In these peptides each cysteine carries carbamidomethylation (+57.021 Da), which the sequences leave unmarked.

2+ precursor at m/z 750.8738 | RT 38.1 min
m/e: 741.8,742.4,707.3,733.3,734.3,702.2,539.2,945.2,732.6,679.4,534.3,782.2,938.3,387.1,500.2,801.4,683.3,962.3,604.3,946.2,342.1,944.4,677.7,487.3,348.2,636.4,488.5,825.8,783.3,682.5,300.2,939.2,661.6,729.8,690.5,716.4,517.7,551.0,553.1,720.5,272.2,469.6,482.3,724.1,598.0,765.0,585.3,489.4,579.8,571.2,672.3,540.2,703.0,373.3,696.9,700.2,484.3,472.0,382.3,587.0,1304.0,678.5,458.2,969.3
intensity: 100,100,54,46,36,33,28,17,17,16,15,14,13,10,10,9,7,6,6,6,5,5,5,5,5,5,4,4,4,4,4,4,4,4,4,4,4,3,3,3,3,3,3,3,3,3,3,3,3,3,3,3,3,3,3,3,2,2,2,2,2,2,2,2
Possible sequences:
- QTLGYHVYPTCR(+6) [99%]
Chemical formula: C60[13C]6H99N19O19S
Monoisotopic mass: 1499.7287 Da
Bonds covered: 4 of 11
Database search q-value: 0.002
Stretches of unproven order: Q1-Y5, P9-R12
Peak labels: p-H2O++ at 741.8, y5+ at 702.2, y4+ at 539.2, b8-NH3+ at 945.2, b7-NH3+ at 782.2, y7+ at 938.3, y6+ at 801.4, b8+ at 962.3, b8-NH3+ iso1 at 946.2, b8-H2O+ at 944.4, y7+ iso1 at 939.2, y7++ at 469.6, y4+ iso1 at 540.2, y5+ iso1 at 703.0, b6+ at 700.2

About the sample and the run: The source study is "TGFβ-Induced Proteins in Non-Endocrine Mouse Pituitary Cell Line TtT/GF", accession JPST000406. organism=Mus musculus. The digestion used trypsin. MS instrument: LTQ Orbitrap. Low-resolution MS/MS; allow 0.5 m/z on fragment masses.